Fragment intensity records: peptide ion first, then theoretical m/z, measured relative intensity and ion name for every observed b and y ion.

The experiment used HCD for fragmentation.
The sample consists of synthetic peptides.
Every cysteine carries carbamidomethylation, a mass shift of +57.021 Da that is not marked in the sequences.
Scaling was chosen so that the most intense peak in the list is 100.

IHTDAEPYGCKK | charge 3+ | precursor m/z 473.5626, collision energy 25
376.692[100] <y6++>
584.769[61] <y10++>
752.376[50] <y6>
667.305[46] <b6>
251.150[33] <b2>
538.262[30] <b5>
492.260[27] <y4>
655.323[21] <y5>
653.298[18] <y11++>
476.731[8] <y8++>
467.225[5] <b4>
382.682[5] <b7++>
534.245[5] <y9++>
334.156[4] <b6++>
352.198[3] <b3>
952.456[2] <y8>
147.113[2] <y1>
246.634[2] <y4++>
881.419[2] <y7>
435.238[2] <y3>
275.208[2] <y2>
636.788[1] <b11++>
764.357[1] <b7>
441.213[1] <y7++>
269.635[1] <b5++>
1067.483[1] <y9>
927.421[1] <b8>
328.165[1] <y5++>
1144.473[1] <b10>

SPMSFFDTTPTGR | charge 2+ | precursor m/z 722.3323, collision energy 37
632.336[100] <y6>
1128.532[95] <y10>
894.432[88] <y8>
185.092[57] <b2>
1041.500[54] <y9>
747.363[50] <y7>
430.241[46] <y4>
1259.573[40] <y11>
316.133[28] <b3>
531.289[20] <y5>
175.119[19] <y1>
403.165[13] <b4>
232.140[7] <y2>
550.233[3] <b5>

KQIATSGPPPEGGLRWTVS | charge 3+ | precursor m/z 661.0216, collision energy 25
686.383[100] <b7>
1101.569[52] <y10>
599.814[49] <y11++>
648.341[44] <y12++>
648.346[44] <y5>
440.748[38] <b9++>
888.973[33] <b17++>
938.507[30] <b18++>
875.473[26] <y8>
1198.621[25] <y11>
880.489[22] <b9>
783.436[21] <b8>
392.222[20] <b8++>
106.050[17] <y1>
1004.516[14] <y9>
838.449[13] <b16++>
205.118[9] <y2>
343.695[7] <b7++>
370.245[6] <b3>
551.288[6] <y10++>
582.306[6] <b12++>
553.796[6] <b11++>
770.891[6] <y15++>
806.410[5] <y16++>
629.362[5] <b6>
676.852[4] <y13++>
745.410[4] <b15++>
542.330[4] <b5>
489.274[3] <b10++>

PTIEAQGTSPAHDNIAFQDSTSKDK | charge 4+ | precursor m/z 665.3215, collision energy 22
820.726[100] <y23+++>
887.424[53] <y16++>
199.108[48] <b2>
802.389[47] <b16++>
780.373[44] <y7>
591.952[43] <y16+++>
854.409[40] <y24+++>
783.031[37] <y22+++>
740.017[36] <y21+++>
710.329[32] <b14++>
766.871[32] <b15++>
673.652[30] <y19+++>
803.379[27] <y14++>
441.234[22] <b4>
716.338[21] <y20+++>
528.254[20] <y9++>
620.962[20] <y17+++>
512.271[18] <b5>
908.432[18] <y8>
454.720[17] <y8++>
1009.974[17] <y19++>
390.690[15] <y7++>
333.177[14] <y6++>
930.940[14] <y17++>
640.330[13] <b6>
1055.500[13] <y9>
535.922[13] <y14+++>
838.058[12] <b24+++>
578.314[12] <y5>
734.849[10] <y13++>
312.192[9] <b3>
875.923[9] <b17++>
147.113[9] <y1>
653.307[8] <b13++>
477.267[7] <y4>
885.431[7] <b9>
563.772[6] <y10++>
595.794[5] <b12++>
697.352[5] <b7>
262.140[3] <y2>

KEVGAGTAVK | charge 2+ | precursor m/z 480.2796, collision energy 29
702.414[100] <y8>
831.457[86] <y9>
603.346[58] <y7>
147.113[53] <y1>
813.446[32] <b9>
714.378[28] <b8>
357.213[12] <b3>
475.287[10] <y5>
246.181[7] <y2>